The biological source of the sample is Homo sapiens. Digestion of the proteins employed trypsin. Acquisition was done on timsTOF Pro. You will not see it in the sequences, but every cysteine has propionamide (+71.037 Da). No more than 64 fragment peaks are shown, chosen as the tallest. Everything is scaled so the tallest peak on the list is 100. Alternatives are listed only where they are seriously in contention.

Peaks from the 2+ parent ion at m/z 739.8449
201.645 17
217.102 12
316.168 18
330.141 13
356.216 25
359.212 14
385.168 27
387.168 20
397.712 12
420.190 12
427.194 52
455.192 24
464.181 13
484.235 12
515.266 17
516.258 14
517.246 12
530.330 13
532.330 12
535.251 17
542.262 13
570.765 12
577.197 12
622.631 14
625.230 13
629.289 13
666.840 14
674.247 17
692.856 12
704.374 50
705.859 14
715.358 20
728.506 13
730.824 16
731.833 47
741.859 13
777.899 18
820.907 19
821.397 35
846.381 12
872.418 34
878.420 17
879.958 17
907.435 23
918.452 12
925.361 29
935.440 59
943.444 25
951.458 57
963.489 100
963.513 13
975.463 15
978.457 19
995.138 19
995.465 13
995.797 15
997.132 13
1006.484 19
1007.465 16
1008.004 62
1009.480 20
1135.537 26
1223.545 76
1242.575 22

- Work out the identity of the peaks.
  455.192 → b5-H2O
530.330 → y4
704.374 → y5
730.824 → prec-H2O++
878.420 → y6
935.440 → y7
1006.484 → y8
1135.537 → y9

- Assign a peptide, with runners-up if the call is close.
  AGQSEAGCCLLER
Certainty: 0.99
Next best: n/a